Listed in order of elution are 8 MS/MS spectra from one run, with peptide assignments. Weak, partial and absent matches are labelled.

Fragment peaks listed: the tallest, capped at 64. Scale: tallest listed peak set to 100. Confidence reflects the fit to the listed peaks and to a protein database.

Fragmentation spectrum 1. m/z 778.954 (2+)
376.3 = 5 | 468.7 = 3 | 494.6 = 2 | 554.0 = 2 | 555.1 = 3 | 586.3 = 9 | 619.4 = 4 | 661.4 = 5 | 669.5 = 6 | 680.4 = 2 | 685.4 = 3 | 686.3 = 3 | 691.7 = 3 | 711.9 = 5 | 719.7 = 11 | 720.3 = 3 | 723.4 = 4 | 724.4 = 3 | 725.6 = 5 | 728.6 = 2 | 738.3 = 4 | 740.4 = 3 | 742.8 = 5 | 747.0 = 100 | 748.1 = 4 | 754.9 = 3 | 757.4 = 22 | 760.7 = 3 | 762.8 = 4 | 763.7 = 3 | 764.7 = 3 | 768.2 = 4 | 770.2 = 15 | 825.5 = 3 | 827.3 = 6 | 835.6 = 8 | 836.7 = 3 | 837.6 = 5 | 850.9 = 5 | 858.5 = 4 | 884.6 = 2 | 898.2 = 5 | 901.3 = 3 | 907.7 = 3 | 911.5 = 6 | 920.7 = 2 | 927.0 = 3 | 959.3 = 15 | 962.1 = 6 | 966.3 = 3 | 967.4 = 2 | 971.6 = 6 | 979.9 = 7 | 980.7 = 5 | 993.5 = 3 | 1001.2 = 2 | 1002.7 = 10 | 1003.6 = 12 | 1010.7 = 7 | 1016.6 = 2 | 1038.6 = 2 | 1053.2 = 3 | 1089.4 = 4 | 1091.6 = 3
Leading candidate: [+229.1629]-LQDLLVVPM[+15.9949]QR
Confidence: highly likely, 90%
Bonds covered: 4 of 10; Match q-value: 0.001; Organism: Homo sapiens; Observed mass: 1555.893 Da
Identified fragments:
b3 586.3
p-H2O++ 770.2
y7 858.5
b6 911.5
y8 971.6
b7-NH3 993.5
b7 1010.7

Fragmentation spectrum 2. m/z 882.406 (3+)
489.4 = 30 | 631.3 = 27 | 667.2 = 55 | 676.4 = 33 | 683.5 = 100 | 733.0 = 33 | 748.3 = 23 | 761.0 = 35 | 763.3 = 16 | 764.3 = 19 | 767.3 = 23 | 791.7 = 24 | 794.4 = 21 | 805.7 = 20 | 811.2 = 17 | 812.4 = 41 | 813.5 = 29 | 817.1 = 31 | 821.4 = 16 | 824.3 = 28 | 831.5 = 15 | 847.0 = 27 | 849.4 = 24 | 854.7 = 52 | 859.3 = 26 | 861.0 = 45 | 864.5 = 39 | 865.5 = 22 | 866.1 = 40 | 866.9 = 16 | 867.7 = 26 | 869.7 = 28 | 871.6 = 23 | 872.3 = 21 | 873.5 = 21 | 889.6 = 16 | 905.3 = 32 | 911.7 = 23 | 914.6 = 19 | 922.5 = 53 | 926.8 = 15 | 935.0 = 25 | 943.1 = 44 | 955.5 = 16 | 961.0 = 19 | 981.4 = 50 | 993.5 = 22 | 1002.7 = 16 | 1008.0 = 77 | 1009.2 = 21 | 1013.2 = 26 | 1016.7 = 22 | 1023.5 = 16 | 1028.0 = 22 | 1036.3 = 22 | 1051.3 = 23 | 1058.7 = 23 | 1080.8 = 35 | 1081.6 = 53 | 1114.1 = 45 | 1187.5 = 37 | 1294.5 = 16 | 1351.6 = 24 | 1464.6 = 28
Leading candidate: [+229.1629]-GDMDQIM[+15.9949]ESVLC[+57.0215]VQYTEEPR
Confidence: more likely than not, 70%
Lower-ranked matches: [+229.1629]-GDM[+15.9949]DQIMESVLC[+57.0215]VQYTEEPR, less likely, 20%
Organism: Homo sapiens; Observed mass: 2644.196 Da
Identified fragments (first sequence):
y5 631.3
b10-H2O++ 667.2
b10++ 676.4
b11++ 733.0
a5 748.3
y6 794.4
y13++ 805.7
b6-NH3 872.3
b6 889.6
y7 922.5
b15++ 1008.0
b7 1036.3
b16++ 1058.7
b18++ 1187.5
y10 1294.5
b10 1351.6
b11 1464.6

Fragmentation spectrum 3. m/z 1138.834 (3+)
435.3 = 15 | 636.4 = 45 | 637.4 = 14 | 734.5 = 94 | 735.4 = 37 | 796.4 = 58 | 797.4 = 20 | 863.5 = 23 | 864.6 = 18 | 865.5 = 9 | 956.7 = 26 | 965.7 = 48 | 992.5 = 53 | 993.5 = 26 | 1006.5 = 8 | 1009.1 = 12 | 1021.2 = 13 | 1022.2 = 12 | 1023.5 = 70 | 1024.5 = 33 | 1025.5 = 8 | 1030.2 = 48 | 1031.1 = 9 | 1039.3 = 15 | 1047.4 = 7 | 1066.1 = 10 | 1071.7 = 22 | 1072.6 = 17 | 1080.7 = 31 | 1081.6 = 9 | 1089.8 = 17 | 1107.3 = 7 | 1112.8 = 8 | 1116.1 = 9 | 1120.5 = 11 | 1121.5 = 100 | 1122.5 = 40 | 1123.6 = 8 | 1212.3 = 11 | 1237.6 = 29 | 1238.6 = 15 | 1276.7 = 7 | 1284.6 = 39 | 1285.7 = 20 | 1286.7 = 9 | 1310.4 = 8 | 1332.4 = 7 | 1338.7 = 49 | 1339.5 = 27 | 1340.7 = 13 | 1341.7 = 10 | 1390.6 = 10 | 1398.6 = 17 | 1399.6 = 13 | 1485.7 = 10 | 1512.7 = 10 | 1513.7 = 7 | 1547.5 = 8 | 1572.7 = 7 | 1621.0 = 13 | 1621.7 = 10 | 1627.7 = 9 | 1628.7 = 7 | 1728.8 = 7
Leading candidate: [+229.1629]-C[+57.0215]FVC[+57.0215]PVEYNNDTNSFTVDC[+57.0215]EPSDLFR
Confidence: almost certain, 99%
Bonds covered: 20 of 25; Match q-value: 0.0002; Organism: Homo sapiens; Observed mass: 3413.480 Da
Identified fragments:
y3 435.3
b3 636.4
y5 637.4
y6 734.5
y6 iso1 735.4
b4 796.4
b4 iso1 797.4
y7 863.5
b14-H2O++ 956.7
b14++ 965.7
b6 992.5
b6 iso1 993.5
y8-NH3 1006.5
y17++ 1009.1
y8 1023.5
y8 iso1 1024.5
b15-H2O++ 1030.2
b15++ 1039.3
y18++ 1066.1
b16-H2O++ 1080.7
b16++ 1089.8
y9-H2O 1120.5
b7 1121.5
b7 iso1 1122.5
y20++ 1212.3
y10 1237.6
y10 iso1 1238.6
b19++ 1276.7
b8 1284.6
b8 iso1 1285.7
y22++ 1310.4
y11 1338.7
y11 iso1 1339.5
y23++ 1390.6
b9 1398.6
b9 iso1 1399.6
y12 1485.7
b10 1512.7
b24++ 1547.5
y13 1572.7
b25++ 1621.0
b11 1627.7
b11 iso1 1628.7
b12 1728.8

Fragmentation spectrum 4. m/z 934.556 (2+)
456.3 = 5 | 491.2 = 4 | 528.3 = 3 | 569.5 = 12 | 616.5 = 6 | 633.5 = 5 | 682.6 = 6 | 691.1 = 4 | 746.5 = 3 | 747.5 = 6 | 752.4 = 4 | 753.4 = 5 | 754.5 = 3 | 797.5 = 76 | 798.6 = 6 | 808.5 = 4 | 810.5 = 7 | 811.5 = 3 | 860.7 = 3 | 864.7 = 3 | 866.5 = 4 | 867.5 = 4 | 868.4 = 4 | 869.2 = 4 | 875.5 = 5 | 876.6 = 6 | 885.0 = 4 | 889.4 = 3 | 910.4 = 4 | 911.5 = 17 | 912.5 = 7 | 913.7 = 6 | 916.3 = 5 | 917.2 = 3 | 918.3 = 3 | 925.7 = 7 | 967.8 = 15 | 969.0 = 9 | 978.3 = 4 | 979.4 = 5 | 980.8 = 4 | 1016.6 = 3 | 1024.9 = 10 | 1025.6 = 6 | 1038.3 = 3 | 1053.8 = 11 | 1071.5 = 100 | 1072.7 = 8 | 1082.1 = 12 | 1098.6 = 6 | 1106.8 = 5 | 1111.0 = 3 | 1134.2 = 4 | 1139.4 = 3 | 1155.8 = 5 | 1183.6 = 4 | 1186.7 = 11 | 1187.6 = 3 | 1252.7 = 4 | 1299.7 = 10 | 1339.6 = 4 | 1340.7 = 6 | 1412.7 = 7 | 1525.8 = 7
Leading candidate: [+229.1629]-LLLLDPATGELQLSR
Confidence: highly likely, 90%
Bonds covered: 6 of 14; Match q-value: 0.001; Organism: Homo sapiens; Observed mass: 1867.097 Da
Identified fragments:
b2 456.3
b3 569.5
y5 616.5
b4 682.6
b5 797.5
b5 iso1 798.6
b6-H2O 876.6
y10-H2O 1053.8
y10 1071.5
y10 iso1 1072.7
y11 1186.7
y11 iso1 1187.6
b10 1252.7
y12 1299.7
y13 1412.7
y14 1525.8

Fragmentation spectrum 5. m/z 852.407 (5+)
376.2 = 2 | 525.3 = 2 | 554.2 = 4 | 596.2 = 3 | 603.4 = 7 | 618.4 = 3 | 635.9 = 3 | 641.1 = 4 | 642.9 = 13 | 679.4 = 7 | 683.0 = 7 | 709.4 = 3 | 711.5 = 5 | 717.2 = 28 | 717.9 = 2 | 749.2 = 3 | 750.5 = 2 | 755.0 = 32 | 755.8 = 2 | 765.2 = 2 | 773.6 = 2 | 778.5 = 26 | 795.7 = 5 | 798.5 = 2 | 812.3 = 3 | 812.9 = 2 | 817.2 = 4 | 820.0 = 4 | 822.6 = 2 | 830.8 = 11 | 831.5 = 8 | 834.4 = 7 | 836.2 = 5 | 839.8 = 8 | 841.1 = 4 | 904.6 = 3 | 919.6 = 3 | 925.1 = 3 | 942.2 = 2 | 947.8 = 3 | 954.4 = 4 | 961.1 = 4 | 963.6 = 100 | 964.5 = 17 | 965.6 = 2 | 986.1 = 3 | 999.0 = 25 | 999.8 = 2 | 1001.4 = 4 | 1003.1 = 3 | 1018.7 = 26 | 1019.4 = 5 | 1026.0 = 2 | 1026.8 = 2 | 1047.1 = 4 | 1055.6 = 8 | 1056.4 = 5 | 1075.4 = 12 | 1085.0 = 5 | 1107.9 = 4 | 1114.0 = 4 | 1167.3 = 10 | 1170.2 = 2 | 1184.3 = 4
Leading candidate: [+229.1629]-DNLHQIDAVEGPAAFLDILAPPYDPDDGRDC[+57.0215]HYYR
Confidence: highly likely, 90%
Bonds covered: 7 of 34; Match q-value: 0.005; Organism: Homo sapiens; Observed mass: 4256.999 Da
Identified fragments:
b4 709.4
b19+++ 755.0
y5 798.5
b14++ 830.8
y15++ 963.6
y16++ 999.0
b17++ 1018.7
y17++ 1055.6
b18++ 1075.4
b20++ 1167.3

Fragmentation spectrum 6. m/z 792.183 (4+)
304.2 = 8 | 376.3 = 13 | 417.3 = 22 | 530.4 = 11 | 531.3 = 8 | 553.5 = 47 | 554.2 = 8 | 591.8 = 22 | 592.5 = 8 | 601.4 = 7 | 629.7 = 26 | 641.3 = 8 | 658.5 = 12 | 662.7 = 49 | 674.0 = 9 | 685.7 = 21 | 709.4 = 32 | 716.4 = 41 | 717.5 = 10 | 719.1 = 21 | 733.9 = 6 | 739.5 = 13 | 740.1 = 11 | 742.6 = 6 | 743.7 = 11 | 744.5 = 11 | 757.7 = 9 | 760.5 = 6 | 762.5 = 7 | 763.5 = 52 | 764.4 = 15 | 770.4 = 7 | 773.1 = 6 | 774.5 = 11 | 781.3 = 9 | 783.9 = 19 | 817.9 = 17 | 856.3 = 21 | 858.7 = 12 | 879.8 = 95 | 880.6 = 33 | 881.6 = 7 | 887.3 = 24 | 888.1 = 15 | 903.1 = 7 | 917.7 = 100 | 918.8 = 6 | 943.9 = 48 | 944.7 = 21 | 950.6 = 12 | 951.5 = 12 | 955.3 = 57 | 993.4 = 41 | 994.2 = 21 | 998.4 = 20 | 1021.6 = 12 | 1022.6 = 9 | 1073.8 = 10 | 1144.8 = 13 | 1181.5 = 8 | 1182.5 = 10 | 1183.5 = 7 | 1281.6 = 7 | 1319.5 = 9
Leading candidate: [+229.1629]-YQNLK[+229.1629]PIGSGAQGIVC[+57.0215]AAYDAILER
Confidence: almost certain, 99%
Bonds covered: 14 of 24; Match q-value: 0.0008; Organism: Homo sapiens; Observed mass: 3164.703 Da
Identified fragments:
y2 304.2
y3 417.3
y4 530.4
b5++ 553.5
y5 601.4
b7++ 658.5
y6 716.4
y6 iso1 717.5
b12++ 858.7
y7 879.8
y7 iso1 880.6
b13++ 887.3
b14++ 943.9
y8 950.6
b15++ 993.4
y9 1021.6
y9 iso1 1022.6
y10 1181.5

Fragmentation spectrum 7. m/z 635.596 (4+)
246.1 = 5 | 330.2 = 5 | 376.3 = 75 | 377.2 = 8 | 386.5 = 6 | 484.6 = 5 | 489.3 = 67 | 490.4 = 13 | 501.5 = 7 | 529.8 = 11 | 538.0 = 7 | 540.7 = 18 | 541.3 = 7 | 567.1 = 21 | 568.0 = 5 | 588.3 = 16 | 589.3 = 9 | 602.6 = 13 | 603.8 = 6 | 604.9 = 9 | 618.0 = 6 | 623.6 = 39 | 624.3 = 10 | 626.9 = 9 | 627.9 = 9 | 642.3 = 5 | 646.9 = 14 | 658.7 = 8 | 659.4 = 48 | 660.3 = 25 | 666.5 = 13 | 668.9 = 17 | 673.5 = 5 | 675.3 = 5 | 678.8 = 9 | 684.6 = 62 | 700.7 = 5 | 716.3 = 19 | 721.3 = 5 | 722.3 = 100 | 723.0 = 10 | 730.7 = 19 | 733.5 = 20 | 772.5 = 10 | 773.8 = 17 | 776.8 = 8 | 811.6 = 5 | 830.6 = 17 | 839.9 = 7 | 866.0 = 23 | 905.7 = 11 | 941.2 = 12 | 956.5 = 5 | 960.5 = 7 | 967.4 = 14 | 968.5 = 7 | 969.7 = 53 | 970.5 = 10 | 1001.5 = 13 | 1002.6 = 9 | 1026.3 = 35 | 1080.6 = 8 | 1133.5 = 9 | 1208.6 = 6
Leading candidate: [+229.1629]-LWYC[+57.0215]DLQQESSGIAGILK[+229.1629]
Confidence: almost certain, 99%
Bonds covered: 11 of 17; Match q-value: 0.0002; Organism: Homo sapiens; Observed mass: 2538.355 Da
Identified fragments:
y4++ 330.2
y1 376.3
y1 iso1 377.2
y2 489.3
y2 iso1 490.4
y9++ 538.0
y10++ or y3 602.6
b7++ 604.9
y4-NH3 642.3
y4 659.4
y4 iso1 660.3
y11++ 666.5
b8++ 668.9
y12++ or y5 730.7
b9++ 733.5
b10++ 776.8
b11-H2O++ 811.6
b12-H2O++ 839.9
b13++ 905.7
b14++ 941.2
b15-H2O++ 960.5
b5 967.4
b5 iso1 968.5
b15++ 969.7
b16++ 1026.3
b6 1080.6
b7 1208.6

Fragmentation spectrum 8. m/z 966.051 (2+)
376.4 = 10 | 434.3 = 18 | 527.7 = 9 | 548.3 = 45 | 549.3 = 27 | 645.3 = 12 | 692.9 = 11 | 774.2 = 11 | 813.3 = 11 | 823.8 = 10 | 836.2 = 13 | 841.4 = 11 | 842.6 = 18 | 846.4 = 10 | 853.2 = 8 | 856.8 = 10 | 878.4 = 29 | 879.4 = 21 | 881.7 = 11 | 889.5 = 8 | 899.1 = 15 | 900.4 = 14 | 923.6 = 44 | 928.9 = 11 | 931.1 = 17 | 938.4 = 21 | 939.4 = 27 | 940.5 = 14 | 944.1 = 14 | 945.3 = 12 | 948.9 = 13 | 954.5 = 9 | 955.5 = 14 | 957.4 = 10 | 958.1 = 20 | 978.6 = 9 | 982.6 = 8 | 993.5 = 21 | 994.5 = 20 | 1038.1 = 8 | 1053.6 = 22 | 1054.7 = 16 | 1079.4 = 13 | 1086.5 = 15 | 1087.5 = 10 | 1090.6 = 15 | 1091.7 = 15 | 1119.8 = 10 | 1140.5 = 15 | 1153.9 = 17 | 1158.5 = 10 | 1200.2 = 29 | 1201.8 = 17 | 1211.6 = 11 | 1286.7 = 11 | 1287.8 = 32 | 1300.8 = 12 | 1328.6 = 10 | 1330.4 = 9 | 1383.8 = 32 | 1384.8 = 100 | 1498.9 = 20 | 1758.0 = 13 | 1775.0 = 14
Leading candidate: [+229.1629]-GFNPPVLVFVQSIER
Confidence: highly likely, 90%
Bonds covered: 6 of 14; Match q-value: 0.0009; Organism: Homo sapiens; Observed mass: 1930.087 Da
Identified fragments:
b2 434.3
b3 548.3
b4 645.3
b6 841.4
y7 878.4
y7 iso1 879.4
b7 954.5
b8 1053.6
b8 iso1 1054.7
y9 1090.6
y11 1286.7
y12 1383.8

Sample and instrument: The sample was sourced from Homo sapiens. The sample: fraction: 2. Enzyme: trypsin. Tandem mass spectra were obtained on Orbitrap Fusion Lumos by means of CID fragmentation. Fragment m/z values are accurate only to about 0.5.